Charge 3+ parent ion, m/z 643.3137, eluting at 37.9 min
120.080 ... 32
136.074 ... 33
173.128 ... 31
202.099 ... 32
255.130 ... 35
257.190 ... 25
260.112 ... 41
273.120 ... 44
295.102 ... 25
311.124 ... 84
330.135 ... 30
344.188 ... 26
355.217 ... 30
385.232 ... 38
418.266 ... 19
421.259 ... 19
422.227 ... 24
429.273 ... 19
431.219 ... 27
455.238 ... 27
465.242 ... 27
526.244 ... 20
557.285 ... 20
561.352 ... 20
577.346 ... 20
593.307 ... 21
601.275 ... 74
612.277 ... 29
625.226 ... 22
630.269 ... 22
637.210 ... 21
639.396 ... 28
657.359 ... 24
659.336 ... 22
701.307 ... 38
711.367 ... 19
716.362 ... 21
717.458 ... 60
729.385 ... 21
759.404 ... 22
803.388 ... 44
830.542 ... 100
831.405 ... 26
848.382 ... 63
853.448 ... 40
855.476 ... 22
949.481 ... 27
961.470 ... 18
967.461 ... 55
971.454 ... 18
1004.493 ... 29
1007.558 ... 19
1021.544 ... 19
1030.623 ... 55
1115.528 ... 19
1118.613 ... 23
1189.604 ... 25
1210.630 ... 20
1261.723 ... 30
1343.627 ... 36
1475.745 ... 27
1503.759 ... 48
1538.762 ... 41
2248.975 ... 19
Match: ASNVEEAFINTAKEIYE
Estimated confidence: fairly confident, 90%
PTMs: none | Bonds covered: 7 of 16 | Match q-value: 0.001 | Organism: Homo sapiens | Neutral mass: 1926.919 Da
Assignments: 311.124 y2 +YE, 853.448 y7, 967.461 y8 +N, 273.120 b3 +ASN, 630.269 b6 +VEE, 701.307 b7 +A, 848.382 b8 +F, 961.470 b9 +I, 949.481 y8-H2O, 1210.630 y10-NH3, 1538.762 y13-H2O, 612.277 b6-H2O, 330.135 int. EEA, 120.080 Imm-F, 136.074 Imm-Y

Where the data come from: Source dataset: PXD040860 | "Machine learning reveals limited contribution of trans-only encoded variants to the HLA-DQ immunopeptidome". Sample: Homo sapiens. No protease digestion was performed before the peptides were measured. MS/MS acquired on TripleTOF 5600.